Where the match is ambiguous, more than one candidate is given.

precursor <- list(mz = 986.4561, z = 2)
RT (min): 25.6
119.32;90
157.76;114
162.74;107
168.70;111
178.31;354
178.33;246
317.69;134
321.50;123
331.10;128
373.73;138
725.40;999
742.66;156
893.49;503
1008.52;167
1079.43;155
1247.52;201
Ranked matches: {"STAASQGM(ox)DVDPAPPQQQK": "60%"}
Neutral mass: 1970.898 Da
Peak annotations: y6+ = 725.40 | y8+ = 893.49 | b13+ = 1247.52 | y9+ = 1008.52 | b11+ = 1079.43

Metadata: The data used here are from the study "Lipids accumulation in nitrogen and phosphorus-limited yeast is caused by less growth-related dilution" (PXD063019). Species in the dataset: Yarrowia lipolytica and Rhodotorula toruloides. The sample: strain: IFO0880; material: cells; method: label-free data-dependent acquisition, Orbitrap Fusion Lumos. Enzymatic digestion was performed using trypsin. Peptides were fragmented with HCD.